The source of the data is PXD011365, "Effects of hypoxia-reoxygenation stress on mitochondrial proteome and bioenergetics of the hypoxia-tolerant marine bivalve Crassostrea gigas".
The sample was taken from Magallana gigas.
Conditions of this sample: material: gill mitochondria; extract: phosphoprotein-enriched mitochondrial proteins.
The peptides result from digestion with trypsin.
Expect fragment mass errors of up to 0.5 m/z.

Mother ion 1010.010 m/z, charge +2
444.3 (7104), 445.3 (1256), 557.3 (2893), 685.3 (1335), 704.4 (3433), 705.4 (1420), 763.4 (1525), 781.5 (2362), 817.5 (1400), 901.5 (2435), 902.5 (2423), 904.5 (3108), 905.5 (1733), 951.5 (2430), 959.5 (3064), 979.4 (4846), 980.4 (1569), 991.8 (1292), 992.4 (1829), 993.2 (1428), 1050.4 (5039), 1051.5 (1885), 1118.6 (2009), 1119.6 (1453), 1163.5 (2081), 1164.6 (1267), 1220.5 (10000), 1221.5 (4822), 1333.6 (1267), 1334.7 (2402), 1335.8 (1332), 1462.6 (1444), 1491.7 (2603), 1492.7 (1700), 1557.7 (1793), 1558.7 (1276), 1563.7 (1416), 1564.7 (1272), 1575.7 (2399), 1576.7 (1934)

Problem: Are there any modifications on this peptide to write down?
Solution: No, nothing to report.

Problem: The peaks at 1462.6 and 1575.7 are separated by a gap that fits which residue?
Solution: The spacing comes out at 113.1. That corresponds to leucine or isoleucine (L/I), residue mass 113.1.

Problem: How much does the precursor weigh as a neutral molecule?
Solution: 2018.005 Da = 2 × (m/z − 1.00728).

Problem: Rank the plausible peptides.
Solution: TPQENDTDTLSLFLPISK
Match probability: 90%

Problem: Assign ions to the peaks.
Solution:
444.3: y(4)
704.4: y(6)
904.5: y(8)
959.5: y(17) 2+
557.3: y(5)
1334.7: y(12)
1575.7: b(14)
1118.6: y(10)
1576.7: b(14) isotope
1557.7: b(14)-H2O
905.5: y(8) isotope
1119.6: y(10) isotope
1462.6: b(13)
705.4: y(6) isotope
1563.7: y(14)
817.5: y(7)
685.3: b(6)
1335.8: y(12) isotope
1564.7: y(14) isotope
445.3: y(4) isotope

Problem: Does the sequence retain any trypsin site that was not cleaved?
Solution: Zero.

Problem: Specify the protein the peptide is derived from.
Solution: Complex I assembly factor TIMMDC1, mitochondrial (A0A8W8M592), residues 36 to 53.

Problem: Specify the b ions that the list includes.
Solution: b6, b13 and b14.

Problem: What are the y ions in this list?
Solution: y4, y5, y6, y7, y8, y10, y12, y14 and y17.